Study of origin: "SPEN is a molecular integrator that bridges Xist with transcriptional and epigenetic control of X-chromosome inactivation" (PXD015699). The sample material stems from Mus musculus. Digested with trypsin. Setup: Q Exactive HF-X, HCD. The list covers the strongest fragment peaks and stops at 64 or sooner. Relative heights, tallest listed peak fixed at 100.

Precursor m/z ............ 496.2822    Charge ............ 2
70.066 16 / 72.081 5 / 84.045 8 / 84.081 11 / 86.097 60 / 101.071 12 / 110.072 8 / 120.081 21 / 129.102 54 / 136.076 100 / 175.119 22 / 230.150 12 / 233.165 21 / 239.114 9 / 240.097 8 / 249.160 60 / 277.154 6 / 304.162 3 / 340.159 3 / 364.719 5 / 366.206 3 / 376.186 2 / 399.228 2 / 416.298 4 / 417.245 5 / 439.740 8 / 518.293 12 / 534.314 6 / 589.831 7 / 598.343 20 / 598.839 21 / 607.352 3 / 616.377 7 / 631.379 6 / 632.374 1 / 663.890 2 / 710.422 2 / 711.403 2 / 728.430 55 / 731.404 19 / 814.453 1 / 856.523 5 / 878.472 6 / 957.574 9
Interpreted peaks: 86.097 imm. L/I, 175.119 y1, 233.165 a2, 120.081 imm. F, 731.404 y6, 84.081 imm. K-NH3, 84.045 imm. E-H2O, 439.740 y7²⁺, 616.377 y5, 878.472 y7, 416.298 y3, 366.206 y6²⁺, 376.186 b3
Proposed peptide: LFDAEKIR - 99%
Error: +0.0 ppm
Explained intensity: 30%
Bonds covered: 5 of 7
Protein match: Transcription elongation factor SPT5 (Supt5h, O55201)
Position in protein: 337-344
Species: Mus musculus
Observed mass: 990.550 Da
Residues the ladder does not order: A4-E5, K6-I7